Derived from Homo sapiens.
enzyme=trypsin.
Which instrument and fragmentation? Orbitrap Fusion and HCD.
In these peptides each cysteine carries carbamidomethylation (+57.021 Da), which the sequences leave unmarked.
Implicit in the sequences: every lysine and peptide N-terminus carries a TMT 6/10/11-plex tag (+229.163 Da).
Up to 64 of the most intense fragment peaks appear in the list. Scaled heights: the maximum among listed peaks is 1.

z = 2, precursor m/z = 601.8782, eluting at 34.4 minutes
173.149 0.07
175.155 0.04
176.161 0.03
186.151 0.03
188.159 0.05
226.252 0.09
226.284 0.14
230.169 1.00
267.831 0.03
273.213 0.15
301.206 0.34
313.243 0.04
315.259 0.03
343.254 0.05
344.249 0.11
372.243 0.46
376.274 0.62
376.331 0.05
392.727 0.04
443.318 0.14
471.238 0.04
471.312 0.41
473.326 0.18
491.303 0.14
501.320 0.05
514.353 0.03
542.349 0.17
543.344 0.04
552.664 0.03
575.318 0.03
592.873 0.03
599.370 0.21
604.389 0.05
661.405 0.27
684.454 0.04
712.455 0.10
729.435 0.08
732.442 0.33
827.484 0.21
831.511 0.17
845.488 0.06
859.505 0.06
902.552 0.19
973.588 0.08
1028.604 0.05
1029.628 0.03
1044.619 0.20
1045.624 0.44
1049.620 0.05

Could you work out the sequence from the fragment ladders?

At charge 2+, a precursor m/z of 601.8782 gives a neutral mass of 1201.742 Da.

y series, read from the C-terminus, starting from water plus a proton (19.018):
y1 376.274: +357.256 = K(+229.16)
y2 491.303: +115.029 = D
y3 604.389: +113.086 = L/I
y4 661.405: +57.016 = G
y5 732.442: +71.037 = A
y6 831.511: +99.069 = V
y7 902.552: +71.041 = A
Delta (MH+ - last y): 300.20 = A with the terminal +229.16

b ladder, read from the N-terminal end, beginning with a proton (1.007):
b1 301.206: +300.199 = A with the terminal +229.16
b2 372.243: +71.037 = A
b3 471.312: +99.069 = V
b4 542.349: +71.037 = A
b5 599.370: +57.021 = G
b6 712.455: +113.085 = L/I
b7 827.484: +115.029 = D
End of the b ladder to MH+ - H2O: 357.25 = K(+229.16)

Sequence matched: AAVAGLDK (theoretical mass 1201.744 Da). These steps cannot tell L from I.

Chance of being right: 99%
Interpreted peaks:
intact tag	230.169
a1	273.213
b1	301.206
a2	344.249
b2	372.243
y1	376.274
a3	443.318
b3	471.312
y2	491.303
a4	514.353
b4	542.349
precursor-H2O²⁺	592.873
b5	599.370
y3	604.389
y4	661.405
a6	684.454
b6	712.455
y5	732.442
b7	827.484
y6	831.511
y7	902.552